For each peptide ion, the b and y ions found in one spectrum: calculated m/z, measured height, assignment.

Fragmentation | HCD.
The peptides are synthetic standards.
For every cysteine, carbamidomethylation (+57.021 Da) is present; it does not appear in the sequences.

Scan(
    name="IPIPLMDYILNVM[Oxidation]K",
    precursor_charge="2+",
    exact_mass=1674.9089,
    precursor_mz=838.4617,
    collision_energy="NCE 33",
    data=[(147.113,0.14,"y1"),(211.144,1.00,"b2"),(294.148,0.13,"y2"),(324.228,0.09,"b3"),(393.217,0.08,"y3"),(421.281,0.04,"b4"),(507.260,0.09,"y4"),(620.344,0.10,"y5"),(676.851,0.08,"y11++"),(733.428,0.07,"y6"),(943.496,0.05,"b8"),(1011.518,0.08,"y8"),(1056.580,0.08,"b9"),(1142.558,0.14,"y9"),(1255.642,0.06,"y10"),(1352.695,0.22,"y11")]
)

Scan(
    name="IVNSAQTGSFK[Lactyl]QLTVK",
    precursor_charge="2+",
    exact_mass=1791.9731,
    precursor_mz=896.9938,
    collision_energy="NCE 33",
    data=[(147.113,0.29,"y1"),(213.160,0.82,"b2"),(246.181,0.16,"y2"),(327.203,0.29,"b3"),(347.229,0.34,"y3"),(414.235,0.14,"b4"),(460.313,0.31,"y4"),(485.272,0.09,"b5"),(588.372,0.26,"y5"),(613.330,0.06,"b6"),(788.488,0.22,"y6"),(935.556,0.22,"y7"),(1022.588,0.23,"y8"),(1079.609,1.00,"y9"),(1180.657,0.98,"y10"),(1308.716,0.55,"y11"),(1379.753,0.22,"y12"),(1466.785,0.15,"y13"),(1580.828,0.19,"y14")]
)

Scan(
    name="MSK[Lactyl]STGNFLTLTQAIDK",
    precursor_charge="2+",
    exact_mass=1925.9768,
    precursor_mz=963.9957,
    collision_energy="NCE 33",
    data=[(147.113,0.22,"y1"),(219.080,0.06,"b2"),(262.140,0.55,"y2"),(375.224,0.24,"y3"),(419.196,0.47,"b3"),(446.261,0.55,"y4"),(506.228,0.15,"b4"),(574.320,0.34,"y5"),(575.329,0.06,"y10++"),(675.367,0.86,"y6"),(778.340,0.06,"b7"),(788.451,0.38,"y7"),(889.499,1.00,"y8"),(925.408,0.11,"b8"),(1002.583,0.77,"y9"),(1149.651,0.45,"y10"),(1252.624,0.10,"b11"),(1263.694,0.22,"y11"),(1320.716,0.59,"y12"),(1421.763,0.54,"y13"),(1508.796,0.63,"y14")]
)

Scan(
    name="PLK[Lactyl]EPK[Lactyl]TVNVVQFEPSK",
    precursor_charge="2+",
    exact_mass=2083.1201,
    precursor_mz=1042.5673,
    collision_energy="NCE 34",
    data=[(147.113,0.17,"y1"),(211.144,0.19,"b2"),(234.145,0.16,"y2"),(331.198,0.72,"y3"),(411.260,1.00,"b3"),(460.240,0.09,"y4"),(540.303,0.59,"b4"),(607.309,0.13,"y5"),(625.853,0.07,"b10++"),(735.367,0.23,"y6"),(772.920,0.07,"y13++"),(834.436,0.15,"y7"),(837.472,0.05,"b6"),(933.504,0.05,"y8"),(938.519,0.05,"b7"),(1047.547,0.09,"y9"),(1247.663,0.09,"y11"),(1544.832,0.21,"y13")]
)

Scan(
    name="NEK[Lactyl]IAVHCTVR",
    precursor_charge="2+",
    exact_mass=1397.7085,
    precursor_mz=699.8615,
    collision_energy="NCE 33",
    data=[(175.119,1.00,"y1"),(244.093,0.15,"b2"),(444.209,0.56,"b3"),(672.325,0.68,"y5")]
)

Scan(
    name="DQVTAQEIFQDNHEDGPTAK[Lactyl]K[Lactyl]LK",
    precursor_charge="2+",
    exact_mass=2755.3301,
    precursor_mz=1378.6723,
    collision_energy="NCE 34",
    data=[(147.113,0.12,"y1"),(244.093,1.00,"b2"),(260.197,0.18,"y2"),(343.161,0.37,"b3"),(444.209,0.21,"b4"),(460.313,0.42,"y3"),(515.246,0.13,"b5"),(643.305,0.11,"b6"),(660.429,0.33,"y4"),(731.466,0.18,"y5"),(772.347,0.22,"b7"),(929.567,0.12,"y7"),(986.588,0.81,"y8"),(1101.615,0.26,"y9"),(1230.658,0.15,"y10"),(1367.717,0.21,"y11"),(1481.759,0.20,"y12"),(1596.786,0.11,"y13"),(1724.845,0.10,"y14"),(1871.913,0.10,"y15")]
)